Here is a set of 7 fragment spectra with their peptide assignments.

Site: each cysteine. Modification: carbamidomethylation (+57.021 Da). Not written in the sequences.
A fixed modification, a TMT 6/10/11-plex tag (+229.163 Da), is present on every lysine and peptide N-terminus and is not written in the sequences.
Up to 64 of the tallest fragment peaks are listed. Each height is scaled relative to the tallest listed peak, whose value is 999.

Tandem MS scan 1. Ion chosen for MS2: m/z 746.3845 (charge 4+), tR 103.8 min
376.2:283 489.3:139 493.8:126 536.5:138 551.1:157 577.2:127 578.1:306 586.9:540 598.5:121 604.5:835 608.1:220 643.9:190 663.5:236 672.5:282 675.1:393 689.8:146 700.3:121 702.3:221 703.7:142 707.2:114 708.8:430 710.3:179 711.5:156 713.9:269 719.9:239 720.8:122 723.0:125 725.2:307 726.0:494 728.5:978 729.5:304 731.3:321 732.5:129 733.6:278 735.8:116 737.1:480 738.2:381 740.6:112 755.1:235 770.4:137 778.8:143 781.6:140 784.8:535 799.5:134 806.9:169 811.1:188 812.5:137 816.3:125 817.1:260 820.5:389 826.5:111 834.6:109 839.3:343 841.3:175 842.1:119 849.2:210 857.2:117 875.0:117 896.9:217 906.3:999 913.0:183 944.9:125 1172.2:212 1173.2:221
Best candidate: YSTFEEDAPGTVIGTLAEDLHMK [probable]
Mods: only the fixed ones
Error: -0.3 ppm
Backbone bonds with an ion: 5 of 22
Protein's organism: Mus musculus
Peak assignments:
376.2 283 y1
489.3 139 y2-H2O
493.8 126 unknown
536.5 138 unknown
551.1 157 unknown
577.2 127 unknown
578.1 306 unknown
586.9 540 unknown
598.5 121 unknown
604.5 835 y15(3+)
608.1 220 unknown
643.9 190 unknown
663.5 236 unknown
672.5 282 y10(2+)
675.1 393 unknown
689.8 146 unknown
700.3 121 unknown
702.3 221 unknown
703.7 142 unknown
707.2 114 unknown
708.8 430 unknown
710.3 179 b4-H2O
711.5 156 unknown
713.9 269 unknown
719.9 239 unknown
720.8 122 unknown
723.0 125 unknown
725.2 307 unknown
726.0 494 unknown
728.5 978 b4
729.5 304 b4+i
731.3 321 unknown
732.5 129 unknown
733.6 278 unknown
735.8 116 unknown
737.1 480 unknown
738.2 381 unknown
740.6 112 unknown
755.1 235 b12-H2O(2+)
770.4 137 unknown
778.8 143 y12(2+)
781.6 140 unknown
784.8 535 unknown
799.5 134 unknown
806.9 169 unknown
811.1 188 unknown
812.5 137 unknown
816.3 125 unknown
817.1 260 unknown
820.5 389 b13(2+)
826.5 111 unknown
834.6 109 unknown
839.3 343 unknown
841.3 175 unknown
842.1 119 unknown
849.2 210 unknown
857.2 117 unknown
875.0 117 unknown
896.9 217 unknown
906.3 999 y15(2+)
913.0 183 unknown
944.9 125 unknown
1172.2 212 unknown
1173.2 221 unknown

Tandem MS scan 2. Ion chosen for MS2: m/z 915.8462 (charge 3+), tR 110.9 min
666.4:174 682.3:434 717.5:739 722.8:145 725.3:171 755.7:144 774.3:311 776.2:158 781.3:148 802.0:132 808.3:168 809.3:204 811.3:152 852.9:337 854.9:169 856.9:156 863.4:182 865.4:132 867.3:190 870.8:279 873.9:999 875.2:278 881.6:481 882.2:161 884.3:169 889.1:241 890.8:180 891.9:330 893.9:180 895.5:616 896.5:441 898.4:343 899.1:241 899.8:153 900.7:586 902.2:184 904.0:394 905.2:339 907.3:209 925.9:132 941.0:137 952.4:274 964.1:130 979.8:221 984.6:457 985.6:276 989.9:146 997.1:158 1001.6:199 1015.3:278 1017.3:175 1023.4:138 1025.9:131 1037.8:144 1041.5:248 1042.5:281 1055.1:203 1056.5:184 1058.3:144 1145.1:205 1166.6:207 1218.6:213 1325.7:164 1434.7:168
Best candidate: VFGALGPIGPSSPGLTLGGLAVNEHR [probable]
Mods: only the fixed ones
Error: -0.3 ppm
Backbone bonds with an ion: 8 of 25
Protein's organism: Mus musculus
Peak assignments:
666.4 174 unknown
682.3 434 unknown
717.5 739 y14(2+) or b5
722.8 145 unknown
725.3 171 y6
755.7 144 unknown
774.3 311 b6
776.2 158 unknown
781.3 148 unknown
802.0 132 unknown
808.3 168 unknown
809.3 204 unknown
811.3 152 unknown
852.9 337 y17(2+)
854.9 169 unknown
856.9 156 unknown
863.4 182 unknown
865.4 132 unknown
867.3 190 unknown
870.8 279 unknown
873.9 999 unknown
875.2 278 unknown
881.6 481 y18(2+)
882.2 161 unknown
884.3 169 unknown
889.1 241 unknown
890.8 180 unknown
891.9 330 unknown
893.9 180 unknown
895.5 616 y8
896.5 441 y8+i
898.4 343 unknown
899.1 241 unknown
899.8 153 unknown
900.7 586 unknown
902.2 184 unknown
904.0 394 unknown
905.2 339 unknown
907.3 209 unknown
925.9 132 b18(2+)
941.0 137 unknown
952.4 274 y9
964.1 130 unknown
979.8 221 unknown
984.6 457 b8
985.6 276 b8+i
989.9 146 unknown
997.1 158 unknown
1001.6 199 unknown
1015.3 278 y21(2+)
1017.3 175 unknown
1023.4 138 unknown
1025.9 131 unknown
1037.8 144 unknown
1041.5 248 b9
1042.5 281 unknown
1055.1 203 unknown
1056.5 184 unknown
1058.3 144 unknown
1145.1 205 unknown
1166.6 207 y11
1218.6 213 unknown
1325.7 164 unknown
1434.7 168 unknown

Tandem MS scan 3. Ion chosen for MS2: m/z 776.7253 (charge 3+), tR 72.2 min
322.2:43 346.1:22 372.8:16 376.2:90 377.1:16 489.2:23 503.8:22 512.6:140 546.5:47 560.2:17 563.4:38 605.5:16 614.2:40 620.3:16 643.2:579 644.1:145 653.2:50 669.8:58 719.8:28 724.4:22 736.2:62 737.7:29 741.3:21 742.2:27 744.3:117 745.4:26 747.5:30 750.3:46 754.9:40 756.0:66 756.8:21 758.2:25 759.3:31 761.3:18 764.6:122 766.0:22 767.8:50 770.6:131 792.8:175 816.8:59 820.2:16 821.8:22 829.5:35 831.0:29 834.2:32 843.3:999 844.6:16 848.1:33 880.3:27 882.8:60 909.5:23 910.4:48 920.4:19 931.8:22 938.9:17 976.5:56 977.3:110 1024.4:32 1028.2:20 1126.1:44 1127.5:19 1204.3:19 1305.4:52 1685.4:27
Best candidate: SCNCEFVTEDLTPGLK [probable]
Mods: only the fixed ones
Error: -0.1 ppm
Backbone bonds with an ion: 7 of 15
Protein's organism: Mus musculus
Peak assignments:
322.2 43 y4(2+)
346.1 22 unknown
372.8 16 unknown
376.2 90 y1
377.1 16 y1+i
489.2 23 y2
503.8 22 unknown
512.6 140 unknown
546.5 47 unknown
560.2 17 unknown
563.4 38 unknown
605.5 16 unknown
614.2 40 b8(2+)
620.3 16 unknown
643.2 579 y4
644.1 145 y4+i
653.2 50 unknown
669.8 58 b9-H2O(2+)
719.8 28 unknown
724.4 22 unknown
736.2 62 b10(2+)
737.7 29 unknown
741.3 21 unknown
742.2 27 unknown
744.3 117 y5
745.4 26 y5+i
747.5 30 unknown
750.3 46 unknown
754.9 40 unknown
756.0 66 unknown
756.8 21 unknown
758.2 25 unknown
759.3 31 unknown
761.3 18 unknown
764.6 122 unknown
766.0 22 unknown
767.8 50 unknown
770.6 131 precursor-H2O(3+)
792.8 175 b11(2+)
816.8 59 unknown
820.2 16 unknown
821.8 22 unknown
829.5 35 unknown
831.0 29 unknown
834.2 32 b12-H2O(2+)
843.3 999 b12(2+)
844.6 16 unknown
848.1 33 unknown
880.3 27 b5
882.8 60 b13-H2O(2+)
909.5 23 unknown
910.4 48 unknown
920.4 19 unknown
931.8 22 unknown
938.9 17 unknown
976.5 56 unknown
977.3 110 b15(2+)
1024.4 32 unknown
1028.2 20 unknown
1126.1 44 unknown
1127.5 19 unknown
1204.3 19 unknown
1305.4 52 unknown
1685.4 27 b12

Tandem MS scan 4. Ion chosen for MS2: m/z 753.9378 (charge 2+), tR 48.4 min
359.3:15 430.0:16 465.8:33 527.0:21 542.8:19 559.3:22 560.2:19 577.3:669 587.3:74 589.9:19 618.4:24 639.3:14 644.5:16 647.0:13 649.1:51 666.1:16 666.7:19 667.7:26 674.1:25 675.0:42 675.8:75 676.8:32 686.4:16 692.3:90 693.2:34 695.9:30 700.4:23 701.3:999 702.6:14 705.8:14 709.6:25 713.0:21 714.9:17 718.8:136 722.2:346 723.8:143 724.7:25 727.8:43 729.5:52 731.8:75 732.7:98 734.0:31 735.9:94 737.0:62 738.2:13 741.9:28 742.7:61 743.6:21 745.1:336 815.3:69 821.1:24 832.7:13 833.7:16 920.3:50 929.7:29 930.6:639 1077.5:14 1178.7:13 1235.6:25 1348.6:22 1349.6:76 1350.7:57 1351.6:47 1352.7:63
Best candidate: KVEDFTGPR [confident]
Mods: only the fixed ones
Error: +0.2 ppm
Backbone bonds with an ion: 5 of 8
Protein's organism: Mus musculus
Peak assignments:
359.3 15 unknown
430.0 16 unknown
465.8 33 unknown
527.0 21 unknown
542.8 19 unknown
559.3 22 unknown
560.2 19 unknown
577.3 669 y5
587.3 74 b1
589.9 19 unknown
618.4 24 unknown
639.3 14 unknown
644.5 16 unknown
647.0 13 unknown
649.1 51 unknown
666.1 16 unknown
666.7 19 unknown
667.7 26 unknown
674.1 25 y6-H2O
675.0 42 unknown
675.8 75 unknown
676.8 32 unknown
686.4 16 unknown
692.3 90 y6
693.2 34 y6+i
695.9 30 unknown
700.4 23 unknown
701.3 999 unknown
702.6 14 unknown
705.8 14 unknown
709.6 25 unknown
713.0 21 unknown
714.9 17 unknown
718.8 136 unknown
722.2 346 unknown
723.8 143 unknown
724.7 25 unknown
727.8 43 unknown
729.5 52 unknown
731.8 75 unknown
732.7 98 unknown
734.0 31 unknown
735.9 94 unknown
737.0 62 unknown
738.2 13 unknown
741.9 28 unknown
742.7 61 unknown
743.6 21 unknown
745.1 336 precursor-H2O(2+)
815.3 69 b3
821.1 24 unknown
832.7 13 unknown
833.7 16 unknown
920.3 50 y8
929.7 29 unknown
930.6 639 b4
1077.5 14 b5
1178.7 13 unknown
1235.6 25 b7
1348.6 22 unknown
1349.6 76 unknown
1350.7 57 unknown
1351.6 47 unknown
1352.7 63 unknown

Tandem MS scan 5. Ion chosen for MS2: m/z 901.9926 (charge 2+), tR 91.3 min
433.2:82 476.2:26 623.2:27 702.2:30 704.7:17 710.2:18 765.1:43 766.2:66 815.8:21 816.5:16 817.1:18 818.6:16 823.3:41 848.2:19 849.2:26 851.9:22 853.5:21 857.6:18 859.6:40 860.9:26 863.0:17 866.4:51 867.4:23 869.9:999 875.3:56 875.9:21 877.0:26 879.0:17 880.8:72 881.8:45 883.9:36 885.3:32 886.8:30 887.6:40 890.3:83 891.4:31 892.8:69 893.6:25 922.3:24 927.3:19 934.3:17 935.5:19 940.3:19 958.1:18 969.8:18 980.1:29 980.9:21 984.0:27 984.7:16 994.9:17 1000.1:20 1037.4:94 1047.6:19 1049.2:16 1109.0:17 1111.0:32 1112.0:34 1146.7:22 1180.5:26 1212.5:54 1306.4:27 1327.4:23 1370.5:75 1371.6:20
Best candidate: VSVNHGVEGDFGK [probable]
Mods: only the fixed ones
Error: -1.2 ppm
Backbone bonds with an ion: 4 of 12
Protein's organism: Mus musculus
Peak assignments:
433.2 82 y2
476.2 26 unknown
623.2 27 unknown
702.2 30 unknown
704.7 17 unknown
710.2 18 unknown
765.1 43 unknown
766.2 66 b5
815.8 21 unknown
816.5 16 unknown
817.1 18 unknown
818.6 16 unknown
823.3 41 b6
848.2 19 unknown
849.2 26 unknown
851.9 22 unknown
853.5 21 unknown
857.6 18 unknown
859.6 40 unknown
860.9 26 unknown
863.0 17 unknown
866.4 51 unknown
867.4 23 unknown
869.9 999 unknown
875.3 56 unknown
875.9 21 unknown
877.0 26 unknown
879.0 17 unknown
880.8 72 unknown
881.8 45 unknown
883.9 36 unknown
885.3 32 unknown
886.8 30 unknown
887.6 40 unknown
890.3 83 unknown
891.4 31 unknown
892.8 69 precursor-H2O(2+)
893.6 25 unknown
922.3 24 b7
927.3 19 unknown
934.3 17 unknown
935.5 19 unknown
940.3 19 unknown
958.1 18 unknown
969.8 18 unknown
980.1 29 unknown
980.9 21 unknown
984.0 27 unknown
984.7 16 unknown
994.9 17 unknown
1000.1 20 unknown
1037.4 94 y8
1047.6 19 unknown
1049.2 16 unknown
1109.0 17 unknown
1111.0 32 unknown
1112.0 34 unknown
1146.7 22 unknown
1180.5 26 unknown
1212.5 54 unknown
1306.4 27 unknown
1327.4 23 unknown
1370.5 75 unknown
1371.6 20 unknown

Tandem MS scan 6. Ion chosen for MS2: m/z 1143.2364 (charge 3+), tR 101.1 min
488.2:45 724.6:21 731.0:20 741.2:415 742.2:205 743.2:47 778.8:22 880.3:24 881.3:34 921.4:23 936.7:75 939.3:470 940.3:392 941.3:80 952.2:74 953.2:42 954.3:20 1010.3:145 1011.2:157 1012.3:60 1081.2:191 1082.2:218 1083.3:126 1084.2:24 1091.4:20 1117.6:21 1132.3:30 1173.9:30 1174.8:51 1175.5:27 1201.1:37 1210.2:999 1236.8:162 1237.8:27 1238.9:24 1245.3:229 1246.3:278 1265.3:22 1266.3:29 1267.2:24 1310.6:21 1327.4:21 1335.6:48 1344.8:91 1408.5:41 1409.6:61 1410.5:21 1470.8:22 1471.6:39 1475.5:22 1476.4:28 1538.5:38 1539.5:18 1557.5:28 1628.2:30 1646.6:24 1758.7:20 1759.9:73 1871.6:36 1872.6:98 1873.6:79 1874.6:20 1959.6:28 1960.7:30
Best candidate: FCTGGEAEPSPLGLLLSCGGNAAPTPGVGQQR [probable]
Mods: only the fixed ones
Error: +0.3 ppm
Backbone bonds with an ion: 11 of 31
Protein's organism: Mus musculus
Peak assignments:
488.2 45 y4
724.6 21 unknown
731.0 20 unknown
741.2 415 y7
742.2 205 y7+i
743.2 47 unknown
778.8 22 y16(2+)
880.3 24 unknown
881.3 34 b6
921.4 23 unknown
936.7 75 unknown
939.3 470 y9
940.3 392 unknown
941.3 80 unknown
952.2 74 b7
953.2 42 b7+i
954.3 20 unknown
1010.3 145 y10
1011.2 157 unknown
1012.3 60 unknown
1081.2 191 b8
1082.2 218 y22(2+)
1083.3 126 unknown
1084.2 24 unknown
1091.4 20 unknown
1117.6 21 unknown
1132.3 30 unknown
1173.9 30 unknown
1174.8 51 unknown
1175.5 27 unknown
1201.1 37 unknown
1210.2 999 unknown
1236.8 162 unknown
1237.8 27 unknown
1238.9 24 unknown
1245.3 229 b23(2+)
1246.3 278 unknown
1265.3 22 b10
1266.3 29 unknown
1267.2 24 unknown
1310.6 21 unknown
1327.4 21 unknown
1335.6 48 unknown
1344.8 91 unknown
1408.5 41 unknown
1409.6 61 unknown
1410.5 21 unknown
1470.8 22 unknown
1471.6 39 unknown
1475.5 22 b12
1476.4 28 unknown
1538.5 38 y16-H2O
1539.5 18 y16-H2O+i
1557.5 28 unknown
1628.2 30 unknown
1646.6 24 unknown
1758.7 20 b15
1759.9 73 unknown
1871.6 36 unknown
1872.6 98 unknown
1873.6 79 unknown
1874.6 20 unknown
1959.6 28 unknown
1960.7 30 unknown

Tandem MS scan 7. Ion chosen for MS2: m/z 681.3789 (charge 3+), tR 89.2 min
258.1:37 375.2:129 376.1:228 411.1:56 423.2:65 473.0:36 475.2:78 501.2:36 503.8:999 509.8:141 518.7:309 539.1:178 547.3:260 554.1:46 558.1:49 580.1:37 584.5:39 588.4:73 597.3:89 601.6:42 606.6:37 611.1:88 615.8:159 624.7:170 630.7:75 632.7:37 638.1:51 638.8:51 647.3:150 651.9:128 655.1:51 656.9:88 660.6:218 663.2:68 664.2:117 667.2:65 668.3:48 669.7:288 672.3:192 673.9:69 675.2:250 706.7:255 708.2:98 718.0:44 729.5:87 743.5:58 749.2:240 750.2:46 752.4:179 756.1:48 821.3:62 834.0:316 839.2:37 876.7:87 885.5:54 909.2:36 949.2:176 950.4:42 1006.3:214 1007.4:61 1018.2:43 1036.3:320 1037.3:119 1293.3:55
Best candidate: VTMFLQSPCPLYK [confident]
Mods: only the fixed ones
Error: +0.1 ppm
Backbone bonds with an ion: 8 of 12
Protein's organism: Mus musculus
Peak assignments:
258.1 37 unknown
375.2 129 y4(2+)
376.1 228 y1
411.1 56 unknown
423.2 65 unknown
473.0 36 unknown
475.2 78 b6(2+)
501.2 36 unknown
503.8 999 y6(2+)
509.8 141 b7-H2O(2+)
518.7 309 b7(2+)
539.1 178 y2
547.3 260 y7(2+)
554.1 46 unknown
558.1 49 b8-H2O(2+)
580.1 37 unknown
584.5 39 unknown
588.4 73 unknown
597.3 89 unknown
601.6 42 unknown
606.6 37 unknown
611.1 88 y8(2+)
615.8 159 unknown
624.7 170 unknown
630.7 75 unknown
632.7 37 unknown
638.1 51 b9-H2O(2+)
638.8 51 unknown
647.3 150 b9(2+)
651.9 128 unknown
655.1 51 unknown
656.9 88 unknown
660.6 218 unknown
663.2 68 unknown
664.2 117 unknown
667.2 65 unknown
668.3 48 unknown
669.7 288 unknown
672.3 192 unknown
673.9 69 unknown
675.2 250 precursor-H2O(3+)
706.7 255 unknown
708.2 98 b4
718.0 44 unknown
729.5 87 unknown
743.5 58 unknown
749.2 240 y4
750.2 46 y4+i
752.4 179 b11(2+)
756.1 48 unknown
821.3 62 b5
834.0 316 b12(2+)
839.2 37 unknown
876.7 87 unknown
885.5 54 unknown
909.2 36 y5
949.2 176 b6
950.4 42 b6+i
1006.3 214 y6
1007.4 61 y6+i
1018.2 43 unknown
1036.3 320 b7
1037.3 119 b7+i
1293.3 55 b9

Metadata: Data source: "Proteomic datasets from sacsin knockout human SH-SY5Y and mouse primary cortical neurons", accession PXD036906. The biological material was derived from Mus musculus. The study asks how loss of sacsin, the protein mutated in the inherited cerebellar ataxia ARSACS, causes cellular deficits. Sacsin knockout and wild type human SH-SY5Y cells and mouse primary cortical neurons were profiled by proteome, phosphoproteome, kinome and surfaceome analyses. The single run here is a TMT-multiplexed primary neuron proteome search result that combines both genotypes. Digestion enzyme: trypsin. Fragmentation method: CID. Fragment m/z values are accurate only to about 0.5.